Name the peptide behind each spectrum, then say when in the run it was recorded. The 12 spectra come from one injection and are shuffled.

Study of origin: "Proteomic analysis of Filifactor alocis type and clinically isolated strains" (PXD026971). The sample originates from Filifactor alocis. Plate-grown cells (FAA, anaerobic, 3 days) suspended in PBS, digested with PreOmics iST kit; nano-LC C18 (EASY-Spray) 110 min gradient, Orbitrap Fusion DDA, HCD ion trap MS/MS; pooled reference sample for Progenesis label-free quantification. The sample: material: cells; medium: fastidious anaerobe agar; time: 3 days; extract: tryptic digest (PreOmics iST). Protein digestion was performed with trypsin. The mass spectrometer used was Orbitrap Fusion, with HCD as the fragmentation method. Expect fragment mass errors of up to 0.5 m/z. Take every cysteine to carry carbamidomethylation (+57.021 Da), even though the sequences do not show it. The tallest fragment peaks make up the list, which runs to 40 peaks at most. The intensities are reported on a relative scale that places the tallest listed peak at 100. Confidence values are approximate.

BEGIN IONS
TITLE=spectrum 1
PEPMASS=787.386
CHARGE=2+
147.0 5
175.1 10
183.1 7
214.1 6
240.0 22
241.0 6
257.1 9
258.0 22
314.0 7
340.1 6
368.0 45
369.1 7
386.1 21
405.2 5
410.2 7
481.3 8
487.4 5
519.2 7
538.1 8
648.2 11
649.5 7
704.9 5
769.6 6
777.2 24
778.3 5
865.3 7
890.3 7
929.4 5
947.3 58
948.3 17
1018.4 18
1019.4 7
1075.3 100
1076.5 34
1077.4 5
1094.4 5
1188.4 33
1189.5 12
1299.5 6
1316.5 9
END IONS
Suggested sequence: EQQLGAGIEENMVR
Conf.: 99%
Other contenders: none
Ion assignments: [(175.1, "y1"), (240.0, "b2-18"), (257.1, "y2-17"), (258.0, "b2"), (368.0, "b3-18"), (386.1, "b3"), (405.2, "y3"), (481.3, "b4-18"), (519.2, "y4"), (538.1, "b5-18 or y10^2"), (648.2, "y5"), (777.2, "y6"), (890.3, "y7"), (929.4, "y8-18"), (947.3, "y8"), (948.3, "y8 iso1"), (1018.4, "y9"), (1019.4, "y9 iso1"), (1075.3, "y10"), (1076.5, "y10 iso1"), (1188.4, "y11"), (1189.5, "y11 iso1"), (1299.5, "y12-17"), (1316.5, "y12")]
Elution time: 60.8 minutes

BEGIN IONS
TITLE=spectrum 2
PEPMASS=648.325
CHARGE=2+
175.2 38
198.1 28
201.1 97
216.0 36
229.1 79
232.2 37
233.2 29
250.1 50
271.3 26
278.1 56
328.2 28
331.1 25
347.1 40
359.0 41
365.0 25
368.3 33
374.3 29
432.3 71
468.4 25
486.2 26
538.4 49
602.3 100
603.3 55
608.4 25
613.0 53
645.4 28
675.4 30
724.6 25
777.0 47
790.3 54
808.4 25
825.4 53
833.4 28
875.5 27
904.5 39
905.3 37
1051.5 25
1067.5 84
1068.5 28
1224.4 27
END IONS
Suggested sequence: DLYNGMGISIGR
Conf.: 99%
Other contenders: none
Ion assignments: [(175.2, "y1"), (201.1, "a2"), (229.1, "b2"), (232.2, "y2"), (328.2, "y3-17"), (374.3, "b3-18"), (432.3, "y4"), (602.3, "y6"), (790.3, "y8"), (904.5, "y9"), (1067.5, "y10"), (1068.5, "y10 iso1")]
Elution time: 78.9 minutes

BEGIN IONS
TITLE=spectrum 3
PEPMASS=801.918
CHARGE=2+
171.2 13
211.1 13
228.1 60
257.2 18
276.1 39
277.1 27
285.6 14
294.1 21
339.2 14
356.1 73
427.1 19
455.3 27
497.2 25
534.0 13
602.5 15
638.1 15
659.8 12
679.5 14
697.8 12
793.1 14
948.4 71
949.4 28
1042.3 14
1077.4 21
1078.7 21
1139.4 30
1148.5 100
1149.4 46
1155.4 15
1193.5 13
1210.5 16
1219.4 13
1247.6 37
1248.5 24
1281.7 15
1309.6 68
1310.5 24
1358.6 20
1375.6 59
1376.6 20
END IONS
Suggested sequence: VQQVAEGAREAGLQF
Conf.: 99%
Other contenders: none
Ion assignments: [(211.1, "b2-17"), (228.1, "b2"), (276.1, "y2-18"), (294.1, "y2"), (339.2, "b3-17"), (356.1, "b3"), (427.1, "a4"), (455.3, "b4"), (679.5, "y13-18^2"), (793.1, "precursor-18^2"), (948.4, "y9"), (949.4, "y9 iso1"), (1077.4, "y10"), (1139.4, "b11"), (1148.5, "y11"), (1149.4, "y11 iso1"), (1247.6, "y12"), (1248.5, "y12 iso1"), (1281.7, "a13"), (1309.6, "b13"), (1310.5, "b13 iso1"), (1358.6, "y13-17"), (1375.6, "y13"), (1376.6, "y13 iso1")]
Elution time: 62.5 minutes

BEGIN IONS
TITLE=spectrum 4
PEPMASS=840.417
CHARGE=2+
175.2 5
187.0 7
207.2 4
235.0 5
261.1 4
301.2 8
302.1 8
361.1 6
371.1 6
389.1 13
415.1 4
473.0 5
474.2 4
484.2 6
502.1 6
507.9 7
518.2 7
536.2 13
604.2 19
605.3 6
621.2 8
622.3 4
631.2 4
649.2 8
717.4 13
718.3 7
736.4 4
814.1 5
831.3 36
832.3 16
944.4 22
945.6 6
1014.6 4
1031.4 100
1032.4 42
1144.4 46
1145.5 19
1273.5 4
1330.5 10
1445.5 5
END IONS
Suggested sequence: FSDGEISININESVR
Conf.: 99%
Other contenders: none
Ion assignments: [(175.2, "y1"), (235.0, "b2"), (361.1, "y3"), (389.1, "b4-18"), (518.2, "b5-18"), (536.2, "b5"), (604.2, "y5"), (605.3, "y5 iso1"), (621.2, "a6"), (631.2, "b6-18"), (649.2, "b6"), (717.4, "y6"), (736.4, "b7"), (944.4, "y8"), (945.6, "y8 iso1"), (1014.6, "y9-17"), (1031.4, "y9"), (1032.4, "y9 iso1"), (1144.4, "y10"), (1145.5, "y10 iso1"), (1273.5, "y11"), (1330.5, "y12"), (1445.5, "y13")]
Elution time: 72.8 minutes

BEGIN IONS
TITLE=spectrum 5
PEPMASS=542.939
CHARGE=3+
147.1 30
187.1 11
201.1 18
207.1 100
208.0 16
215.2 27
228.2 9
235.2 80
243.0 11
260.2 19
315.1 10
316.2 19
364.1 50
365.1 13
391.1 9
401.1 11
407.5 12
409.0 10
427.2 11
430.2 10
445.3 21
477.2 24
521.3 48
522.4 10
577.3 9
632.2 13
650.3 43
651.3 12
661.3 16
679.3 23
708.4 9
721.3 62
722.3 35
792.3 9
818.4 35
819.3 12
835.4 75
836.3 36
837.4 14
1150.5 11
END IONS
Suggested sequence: AYELSDINAENFIK
Conf.: 99%
Other contenders: none
Ion assignments: [(147.1, "y1"), (207.1, "a2"), (235.2, "b2"), (243.0, "y2-17"), (260.2, "y2"), (364.1, "b3"), (365.1, "b3 iso1"), (477.2, "b4"), (521.3, "y4"), (522.4, "y4 iso1"), (632.2, "y11^2 or y5-18"), (650.3, "y5"), (661.3, "b6-18"), (679.3, "b6"), (721.3, "y6"), (722.3, "y6 iso1"), (792.3, "b7"), (818.4, "y7-17"), (819.3, "y7-17 iso1"), (835.4, "y7"), (836.3, "y7 iso1"), (1150.5, "y10")]
Elution time: 81.6 minutes

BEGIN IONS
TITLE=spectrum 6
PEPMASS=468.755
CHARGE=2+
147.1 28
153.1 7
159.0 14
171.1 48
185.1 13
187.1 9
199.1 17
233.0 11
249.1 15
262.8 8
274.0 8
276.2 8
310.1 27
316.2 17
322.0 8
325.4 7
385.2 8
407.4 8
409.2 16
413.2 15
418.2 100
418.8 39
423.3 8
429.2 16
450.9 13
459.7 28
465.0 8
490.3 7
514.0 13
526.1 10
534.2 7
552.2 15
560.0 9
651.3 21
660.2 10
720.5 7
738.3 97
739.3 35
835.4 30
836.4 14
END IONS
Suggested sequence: TPSVEIYK
Conf.: 99%
Other contenders: none
Ion assignments: [(147.1, "y1"), (171.1, "a2"), (199.1, "b2"), (310.1, "y2"), (385.2, "b4"), (418.2, "y7^2"), (423.3, "y3"), (459.7, "precursor-18^2"), (514.0, "b5"), (534.2, "y4-18"), (552.2, "y4"), (651.3, "y5"), (720.5, "y6-18"), (738.3, "y6"), (739.3, "y6 iso1"), (835.4, "y7"), (836.4, "y7 iso1")]
Elution time: 44.0 minutes

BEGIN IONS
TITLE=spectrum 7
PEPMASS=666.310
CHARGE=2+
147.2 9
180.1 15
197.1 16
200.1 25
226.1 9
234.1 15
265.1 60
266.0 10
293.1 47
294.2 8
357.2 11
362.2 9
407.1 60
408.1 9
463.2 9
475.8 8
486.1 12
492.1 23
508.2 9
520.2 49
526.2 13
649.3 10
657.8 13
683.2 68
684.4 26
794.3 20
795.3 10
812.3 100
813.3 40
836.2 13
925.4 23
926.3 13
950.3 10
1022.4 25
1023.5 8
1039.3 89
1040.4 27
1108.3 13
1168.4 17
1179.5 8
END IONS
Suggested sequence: YENIEYGTAGSK
Conf.: 99%
Other contenders: none
Ion assignments: [(234.1, "y2"), (265.1, "a2"), (293.1, "b2"), (362.2, "y4"), (407.1, "b3"), (408.1, "b3 iso1"), (463.2, "y5"), (492.1, "a4"), (520.2, "y6 or b4"), (649.3, "b5"), (683.2, "y7"), (684.4, "y7 iso1"), (794.3, "b6-18"), (812.3, "y8"), (813.3, "y8 iso1"), (925.4, "y9"), (926.3, "y9 iso1"), (1022.4, "y10-17"), (1023.5, "y10-17 iso1"), (1039.3, "y10"), (1040.4, "y10 iso1"), (1168.4, "y11 or b11-17")]
Elution time: 40.1 minutes

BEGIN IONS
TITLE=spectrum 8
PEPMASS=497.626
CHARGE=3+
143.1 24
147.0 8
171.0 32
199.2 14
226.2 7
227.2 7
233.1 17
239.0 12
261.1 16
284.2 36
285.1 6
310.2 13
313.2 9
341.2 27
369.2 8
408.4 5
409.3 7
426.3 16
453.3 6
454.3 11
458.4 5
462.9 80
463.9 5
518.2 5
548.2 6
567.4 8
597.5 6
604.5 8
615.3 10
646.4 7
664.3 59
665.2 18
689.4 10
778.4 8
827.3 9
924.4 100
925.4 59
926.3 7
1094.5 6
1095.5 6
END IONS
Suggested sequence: IGLLGIPYPKEYK
Conf.: 99%
Other contenders: none
Ion assignments: [(143.1, "a2"), (147.0, "y1"), (171.0, "b2"), (199.2, "b4^2"), (284.2, "b3 or b6^2"), (310.2, "y2"), (369.2, "a4"), (426.3, "a5"), (454.3, "b5"), (462.9, "y7^2 or b9^2"), (548.2, "y9^2"), (604.5, "y10^2"), (664.3, "y5"), (665.2, "y5 iso1"), (689.4, "y12^2"), (827.3, "y6"), (924.4, "y7"), (925.4, "y7 iso1"), (1094.5, "y9")]
Elution time: 70.9 minutes

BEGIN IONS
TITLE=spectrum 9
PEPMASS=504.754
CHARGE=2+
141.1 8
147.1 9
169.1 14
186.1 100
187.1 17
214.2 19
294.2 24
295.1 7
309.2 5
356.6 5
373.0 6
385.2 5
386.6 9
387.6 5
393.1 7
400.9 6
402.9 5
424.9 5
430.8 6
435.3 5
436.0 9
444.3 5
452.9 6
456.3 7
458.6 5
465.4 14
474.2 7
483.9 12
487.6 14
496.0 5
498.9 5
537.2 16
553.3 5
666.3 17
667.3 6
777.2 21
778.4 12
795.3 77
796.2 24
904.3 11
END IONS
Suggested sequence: NVEEGSVFK
Conf.: 99%
Other contenders: none
Ion assignments: [(147.1, "y1"), (186.1, "a2"), (214.2, "b2"), (294.2, "y2"), (393.1, "y3"), (444.3, "a4"), (537.2, "y5"), (666.3, "y6"), (667.3, "y6 iso1"), (777.2, "y7-18"), (778.4, "y7-18 iso1"), (795.3, "y7"), (796.2, "y7 iso1")]
Elution time: 39.7 minutes

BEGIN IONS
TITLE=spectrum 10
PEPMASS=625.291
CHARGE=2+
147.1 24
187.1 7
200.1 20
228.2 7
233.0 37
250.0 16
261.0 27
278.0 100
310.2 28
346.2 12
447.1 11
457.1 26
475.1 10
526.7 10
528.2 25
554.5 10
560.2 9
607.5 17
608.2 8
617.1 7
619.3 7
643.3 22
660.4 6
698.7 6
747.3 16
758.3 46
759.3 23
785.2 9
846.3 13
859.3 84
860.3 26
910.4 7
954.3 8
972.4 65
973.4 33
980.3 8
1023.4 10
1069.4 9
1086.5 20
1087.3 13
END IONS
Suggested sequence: YNLTDDAFYK
Conf.: 99%
Other contenders: none
Ion assignments: [(147.1, "y1"), (250.0, "a2"), (261.0, "b2-17"), (278.0, "b2"), (310.2, "y2"), (457.1, "y3"), (475.1, "b4-17"), (528.2, "y4"), (643.3, "y5"), (758.3, "y6"), (759.3, "y6 iso1"), (859.3, "y7"), (860.3, "y7 iso1"), (954.3, "y8-18"), (972.4, "y8"), (973.4, "y8 iso1"), (1069.4, "y9-17"), (1086.5, "y9"), (1087.3, "y9 iso1")]
Elution time: 64.7 minutes

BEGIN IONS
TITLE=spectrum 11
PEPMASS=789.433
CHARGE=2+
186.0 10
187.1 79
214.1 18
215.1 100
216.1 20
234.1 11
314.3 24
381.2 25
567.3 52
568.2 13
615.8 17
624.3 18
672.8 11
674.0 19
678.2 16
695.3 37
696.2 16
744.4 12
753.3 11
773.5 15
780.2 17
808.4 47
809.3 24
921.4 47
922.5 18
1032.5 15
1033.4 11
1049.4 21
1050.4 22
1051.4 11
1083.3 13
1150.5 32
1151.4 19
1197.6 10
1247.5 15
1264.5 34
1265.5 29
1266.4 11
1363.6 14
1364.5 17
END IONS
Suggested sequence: TLVNTQLIQGEFSK
Conf.: 99%
Other contenders: none
Ion assignments: [(187.1, "a2"), (215.1, "b2"), (234.1, "y2"), (314.3, "b3"), (381.2, "y3"), (567.3, "y5"), (568.2, "y5 iso1"), (678.2, "y6-17"), (695.3, "y6"), (696.2, "y6 iso1"), (753.3, "b7-17"), (780.2, "precursor-18^2"), (808.4, "y7"), (809.3, "y7 iso1"), (921.4, "y8"), (922.5, "y8 iso1"), (1032.5, "y9-17"), (1033.4, "y9-17 iso1"), (1049.4, "y9"), (1050.4, "b10-18"), (1051.4, "b10-18 iso1"), (1150.5, "y10"), (1151.4, "y10 iso1"), (1197.6, "b11"), (1247.5, "y11-17"), (1264.5, "y11"), (1265.5, "y11 iso1"), (1363.6, "y12")]
Elution time: 73.3 minutes

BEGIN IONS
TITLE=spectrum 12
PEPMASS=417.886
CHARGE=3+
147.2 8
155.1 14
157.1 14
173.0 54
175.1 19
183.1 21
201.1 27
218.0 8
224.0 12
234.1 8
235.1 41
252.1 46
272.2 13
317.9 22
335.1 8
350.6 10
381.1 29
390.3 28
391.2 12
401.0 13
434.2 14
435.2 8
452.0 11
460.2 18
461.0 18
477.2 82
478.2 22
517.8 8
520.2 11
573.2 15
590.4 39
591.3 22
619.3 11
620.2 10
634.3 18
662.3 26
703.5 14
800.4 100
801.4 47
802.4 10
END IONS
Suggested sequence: AENHPIISTNR
Conf.: 99%
Other contenders: none
Ion assignments: [(157.1, "y1-18"), (173.0, "a2"), (175.1, "y1"), (183.1, "b2-18"), (201.1, "b2"), (272.2, "y2-17"), (390.3, "y3"), (401.0, "y7^2"), (434.2, "b4-18"), (477.2, "y4"), (478.2, "y4 iso1"), (590.4, "y5"), (662.3, "b6"), (703.5, "y6"), (800.4, "y7"), (801.4, "y7 iso1")]
Elution time: 24.5 minutes